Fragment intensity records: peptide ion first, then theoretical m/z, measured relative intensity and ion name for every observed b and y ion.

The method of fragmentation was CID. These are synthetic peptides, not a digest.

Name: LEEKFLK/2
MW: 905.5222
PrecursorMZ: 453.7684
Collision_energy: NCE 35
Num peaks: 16
147.11 6 y1
243.13 33 b2
260.20 4 y2
268.18 1 y4++
324.17 1 b5++
332.71 4 y5++
372.18 5 b3
380.72 1 b6++
397.23 7 y6++
407.27 10 y3
500.27 5 b4
535.36 14 y4
647.34 10 b5
664.40 100 y5
760.42 24 b6
793.45 24 y6

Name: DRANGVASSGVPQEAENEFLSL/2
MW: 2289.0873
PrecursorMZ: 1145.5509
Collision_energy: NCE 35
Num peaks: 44
332.22 1 y3
343.17 1 b3
457.22 1 b4
479.29 1 y4
507.75 1 b11++
514.24 1 b5
556.28 1 b12++
608.33 1 y5
613.31 4 b6
620.31 1 b13++
684.34 5 b7
720.35 1 b15++
722.37 1 y6
771.37 4 b8
841.89 1 b17++
851.41 1 y7
858.41 4 b9
906.41 3 b18++
915.43 3 b10
922.45 2 y8
979.95 7 b19++
1014.50 100 b11
1036.49 17 b20++
1051.49 1 y9
1080.00 14 b21++
1088.04 3 y21++
1111.55 1 b12
1179.55 1 y10
1239.61 3 b13
1276.61 69 y11
1368.65 6 b14
1375.67 2 y12
1432.70 3 y13
1439.69 5 b15
1519.73 2 y14
1568.73 4 b16
1606.76 4 y15
1677.80 3 y16
1682.77 1 b17
1776.86 1 y17
1811.82 3 b18
1833.89 1 y18
1947.93 1 y19
1958.88 1 b19

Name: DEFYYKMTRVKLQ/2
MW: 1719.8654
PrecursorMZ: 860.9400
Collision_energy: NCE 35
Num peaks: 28
245.08 3 b2
260.16 3 y2
388.26 6 y3
392.15 18 b3
438.26 1 y7++
487.32 6 y4
489.21 1 b7++
502.31 3 y8++
555.21 11 b4
643.42 11 y5
667.32 7 b10++
718.27 8 b5
731.36 100 b11++
738.91 10 y11++
744.47 24 y6
787.91 8 b12++
846.37 6 b6
875.51 30 y7
977.41 6 b7
1003.61 21 y8
1078.45 2 b8
1166.67 11 y9
1234.56 5 b9
1329.73 2 y10
1333.62 5 b10
1461.72 10 b11
1476.80 1 y11
1574.80 1 b12

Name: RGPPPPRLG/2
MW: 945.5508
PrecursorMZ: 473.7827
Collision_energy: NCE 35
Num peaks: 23
189.12 6 y2
204.62 12 b4++
214.13 16 b2
221.64 1 y4++
253.15 9 b5++
270.17 2 y5++
301.67 2 b6++
311.18 12 b3
318.70 7 y6++
345.22 1 y3
367.22 19 y7++
379.72 100 b7++
395.73 1 y8++
408.24 15 b4
436.27 25 b8++
442.28 6 y4
505.29 9 b5
539.33 11 y5
602.34 5 b6
636.38 15 y6
733.44 51 y7
790.46 48 y8
871.53 1 b8

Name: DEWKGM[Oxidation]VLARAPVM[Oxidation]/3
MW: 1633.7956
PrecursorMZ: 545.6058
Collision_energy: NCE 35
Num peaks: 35
166.05 6 y1
245.08 10 b2
265.12 1 y2
280.13 1 b4++
295.16 2 y5++
308.64 1 b5++
330.68 2 y6++
362.17 5 y3
382.16 5 b6++
387.22 11 y7++
431.69 12 b7++
433.21 6 y4
488.23 33 b8++
510.27 8 y9++
538.78 4 y10++
559.25 2 b4
589.31 10 y5
601.80 7 b10++
602.83 9 y11++
616.27 3 b5
637.32 16 b11++
660.35 47 y6
685.85 6 b12++
695.87 72 y12++
735.38 100 b13++
760.39 5 y13++
763.31 5 b6
773.43 8 y7
862.38 13 b7
872.50 2 y8
975.46 1 b8
1019.54 1 y9
1046.50 1 b9
1076.56 1 y10
1202.60 1 b10

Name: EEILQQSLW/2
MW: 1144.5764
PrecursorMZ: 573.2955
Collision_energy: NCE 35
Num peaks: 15
205.10 52 y1
259.09 2 b2
318.18 5 y2
372.18 10 b3
405.21 27 y3
485.26 17 b4
533.27 37 y4
613.32 33 b5
661.33 30 y5
741.38 47 b6
774.41 9 y6
828.41 8 b7
887.50 1 y7
941.49 100 b8
1016.54 6 y8

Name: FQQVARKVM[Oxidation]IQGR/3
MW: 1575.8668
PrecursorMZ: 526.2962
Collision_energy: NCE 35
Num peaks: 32
175.12 2 y1
180.60 1 y3++
232.14 3 y2
237.15 1 y4++
276.13 61 b2
310.66 1 y5++
360.20 12 y6++
360.20 12 y3
365.70 2 b6++
404.19 18 b3
424.24 3 y7++
429.75 9 b7++
473.28 21 y4
479.29 24 b8++
502.30 15 y8++
503.26 11 b4
552.80 4 b9++
574.30 2 b5
609.34 3 b10++
620.32 100 y5
673.37 3 b11++
701.88 2 b12++
715.41 31 y12++
719.39 10 y6
730.40 4 b6
847.48 3 y7
858.49 10 b7
957.56 1 b8
1074.62 1 y9
1104.60 1 b9
1173.69 1 y10
1301.75 1 y11

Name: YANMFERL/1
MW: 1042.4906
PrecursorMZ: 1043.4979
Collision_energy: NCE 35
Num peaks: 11
288.20 1 y2
349.15 17 b3
417.25 6 y3
480.19 6 b4
564.31 12 y4
627.26 13 b5
695.35 18 y5
756.30 14 b6
809.40 12 y6
880.43 7 y7
912.40 100 b7

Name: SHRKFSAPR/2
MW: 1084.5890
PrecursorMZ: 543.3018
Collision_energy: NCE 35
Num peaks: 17
175.12 30 y1
225.10 18 b2
255.15 18 b4++
272.17 17 y2
289.16 4 y5++
343.21 29 y3
381.20 24 b3
430.24 37 y4
431.26 49 y7++
456.25 14 b8++
499.79 8 y8++
577.31 38 y5
656.36 4 b5
705.40 100 y6
743.39 7 b6
814.43 32 b7
911.48 32 b8

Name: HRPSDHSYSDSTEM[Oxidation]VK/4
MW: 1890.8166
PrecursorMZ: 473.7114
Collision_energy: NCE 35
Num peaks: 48
147.11 2 y1
196.11 1 b3++
197.11 1 y3++
198.43 1 b5+++
239.63 1 b4++
244.12 1 b6+++
246.18 2 y2
261.63 1 y4++
273.13 2 b7+++
294.17 2 b2
297.14 4 b5++
312.16 23 y5++
327.48 20 b8+++
355.67 10 y6++
356.49 36 b9+++
365.67 10 b6++
391.22 2 b3
393.22 14 y3
394.84 100 b10+++
409.19 20 b7++
413.19 4 y7++
423.85 67 b11+++
456.70 11 y8++
490.72 15 b8++
500.54 2 b13+++
501.21 2 y13+++
522.26 61 y4
534.24 14 b9++
538.23 2 y9++
549.55 5 b14+++
581.75 5 y10++
585.59 1 y15+++
591.75 57 b10++
593.28 13 b5
623.31 36 y5
635.27 29 b11++
685.79 2 b12++
710.34 20 y6
730.34 1 b6
750.31 1 b13++
751.31 1 y13++
799.84 1 y14++
817.37 1 b7
823.83 4 b14++
825.37 8 y7
873.36 1 b15++
912.40 9 y8
1075.46 1 y9